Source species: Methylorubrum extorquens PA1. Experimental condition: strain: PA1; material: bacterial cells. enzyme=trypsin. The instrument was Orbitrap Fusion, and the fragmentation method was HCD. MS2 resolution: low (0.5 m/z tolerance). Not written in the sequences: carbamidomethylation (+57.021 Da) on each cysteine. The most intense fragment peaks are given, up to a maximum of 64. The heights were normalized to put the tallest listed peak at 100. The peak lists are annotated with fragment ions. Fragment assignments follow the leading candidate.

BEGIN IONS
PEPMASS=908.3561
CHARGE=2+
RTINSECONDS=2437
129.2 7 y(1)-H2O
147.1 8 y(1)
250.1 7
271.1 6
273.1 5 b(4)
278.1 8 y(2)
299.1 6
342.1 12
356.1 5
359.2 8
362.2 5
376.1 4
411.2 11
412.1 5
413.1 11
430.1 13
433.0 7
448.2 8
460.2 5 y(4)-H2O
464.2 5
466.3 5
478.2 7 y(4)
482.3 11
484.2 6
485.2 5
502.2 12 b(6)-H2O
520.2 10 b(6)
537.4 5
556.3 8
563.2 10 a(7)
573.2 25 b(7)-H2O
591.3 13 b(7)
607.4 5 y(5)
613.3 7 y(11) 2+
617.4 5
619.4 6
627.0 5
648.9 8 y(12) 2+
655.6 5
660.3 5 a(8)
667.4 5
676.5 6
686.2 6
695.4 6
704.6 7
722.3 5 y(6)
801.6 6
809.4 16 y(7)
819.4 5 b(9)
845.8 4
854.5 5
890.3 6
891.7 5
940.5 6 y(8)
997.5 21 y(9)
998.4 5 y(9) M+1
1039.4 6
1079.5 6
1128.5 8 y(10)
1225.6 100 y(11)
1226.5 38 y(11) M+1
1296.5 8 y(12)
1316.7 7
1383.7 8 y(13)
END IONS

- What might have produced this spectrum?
  ASGGCSAPMGMSDEEAMK (0.99)

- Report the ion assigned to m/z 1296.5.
  m/z 1296.5 is identified as y(12), representing the last 12 residues (APMGMSDEEAMK), charge 1+.

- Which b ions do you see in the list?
  b4, b6, b7 and b9.

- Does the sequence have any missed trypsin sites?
  It has none.